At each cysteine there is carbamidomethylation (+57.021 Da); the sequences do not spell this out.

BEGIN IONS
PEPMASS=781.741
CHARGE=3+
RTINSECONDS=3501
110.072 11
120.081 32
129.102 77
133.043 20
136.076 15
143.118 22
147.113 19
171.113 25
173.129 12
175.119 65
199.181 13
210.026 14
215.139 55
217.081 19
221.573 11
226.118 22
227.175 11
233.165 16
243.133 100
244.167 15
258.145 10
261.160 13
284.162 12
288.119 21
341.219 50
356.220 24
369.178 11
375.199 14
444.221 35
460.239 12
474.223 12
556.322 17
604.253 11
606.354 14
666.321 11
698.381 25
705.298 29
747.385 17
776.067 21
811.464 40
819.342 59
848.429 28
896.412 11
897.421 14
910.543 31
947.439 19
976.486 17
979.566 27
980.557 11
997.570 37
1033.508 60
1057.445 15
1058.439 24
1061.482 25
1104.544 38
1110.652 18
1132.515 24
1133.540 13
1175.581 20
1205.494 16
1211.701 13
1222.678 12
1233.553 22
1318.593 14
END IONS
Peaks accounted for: 175.119 y1 +R, 444.221 y4 +PGD, 604.253 y5 +C, 705.298 y6 +T, 819.342 y7 +N, 947.439 y8 +K, 474.223 y8++, 1061.482 y9 +N, 1132.515 y10 +A, 1233.553 y11 +T, 698.381 b6, 811.464 b7 +L, 910.543 b8 +V, 997.570 b9 +S, 1110.652 b10 +I, 1211.701 b11 +T, 606.354 b11++, 979.566 b9-H2O, 776.067 precursor-NH3+++, 356.220 LEL internal, 133.043 immonium C(cam)
Proposed peptide: AERVLELVSITANKNTCPGDR (0.99)
Mods: only the fixed ones | Calculated mass: 2342.2012 Da | Protein match: Serine hydroxymethyltransferase, mitochondrial (SHMT2, P34897) | Protein positions: 396-416 | Species: Homo sapiens | Neutral mass: 2342.201 Da | Order not shown by the fragments: A1-E6, P18-D20

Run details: Sampled organism(s): Homo sapiens. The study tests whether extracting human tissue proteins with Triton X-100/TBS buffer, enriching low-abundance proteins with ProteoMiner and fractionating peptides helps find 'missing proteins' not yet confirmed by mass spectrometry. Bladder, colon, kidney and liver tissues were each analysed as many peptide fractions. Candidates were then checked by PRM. Sample details: material: colon tissue; method: LC-MS/MS, Q Exactive HF. For digestion, trypsin was used. How were the ions fragmented? By HCD.